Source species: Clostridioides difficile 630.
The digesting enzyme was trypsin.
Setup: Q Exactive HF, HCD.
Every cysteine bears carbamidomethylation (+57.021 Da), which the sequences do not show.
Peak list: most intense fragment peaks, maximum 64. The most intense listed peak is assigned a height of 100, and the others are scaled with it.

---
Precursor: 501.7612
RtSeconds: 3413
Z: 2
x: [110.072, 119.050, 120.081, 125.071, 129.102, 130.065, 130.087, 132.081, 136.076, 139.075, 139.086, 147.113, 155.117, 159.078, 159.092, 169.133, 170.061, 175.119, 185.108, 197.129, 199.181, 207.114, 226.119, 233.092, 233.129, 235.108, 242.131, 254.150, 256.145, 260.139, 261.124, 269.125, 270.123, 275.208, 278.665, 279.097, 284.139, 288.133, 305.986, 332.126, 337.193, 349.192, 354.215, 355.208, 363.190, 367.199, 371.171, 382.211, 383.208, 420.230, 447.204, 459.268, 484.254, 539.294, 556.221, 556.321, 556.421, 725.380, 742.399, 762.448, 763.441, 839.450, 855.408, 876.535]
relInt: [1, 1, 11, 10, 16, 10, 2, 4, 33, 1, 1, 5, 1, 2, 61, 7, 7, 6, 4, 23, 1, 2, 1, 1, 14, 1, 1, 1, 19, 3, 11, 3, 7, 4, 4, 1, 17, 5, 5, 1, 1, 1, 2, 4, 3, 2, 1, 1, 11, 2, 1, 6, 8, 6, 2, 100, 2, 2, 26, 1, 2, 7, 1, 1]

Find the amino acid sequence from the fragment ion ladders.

Neutral mass 1001.508 Da (precursor m/z 501.7612, 2+).

y fragments, read from the C-terminus, starting with one water and one proton (19.018):
y1 175.119: +156.101 = R
y? 459.268: +284.149 = possibly Q + R
y? 556.321: +97.053 = P
y? 742.399: +186.078 = W
y? 839.450: +97.051 = P
Between the last y ion and the whole peptide (MH+): 163.07 = Y

Reading the b ions from the N-terminus, with a proton (1.007) as the start:
b2 261.124: +260.117 = possibly L/I + M(+15.99), or P + Y
b3 447.204: +186.080 = W

Reading, N- to C-terminus: YPWP[284.149 Da]R (unresolved stretches are given as masses).

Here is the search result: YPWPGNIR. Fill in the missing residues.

GNI weighs 284.148, for the gap of 284.149.
Whole peptide: calculated 1001.508 Da, measured 1001.508.

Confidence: very high
Peak annotations: y1 at 175.12; y4 at 459.27; y5 at 556.32; y5++ at 278.67; y6 at 742.40; y7 at 839.45; y7++ at 420.23; b2 at 261.12; b3 at 447.20; y5-NH3 at 539.29; y6-NH3 at 725.38; y6-NH3++ at 363.19; a2 at 233.13; int. PW-CO at 256.15; int. PGN at 269.13; int. PW at 284.14; int. PGNI at 382.21; immonium Y at 136.08; immonium W at 159.09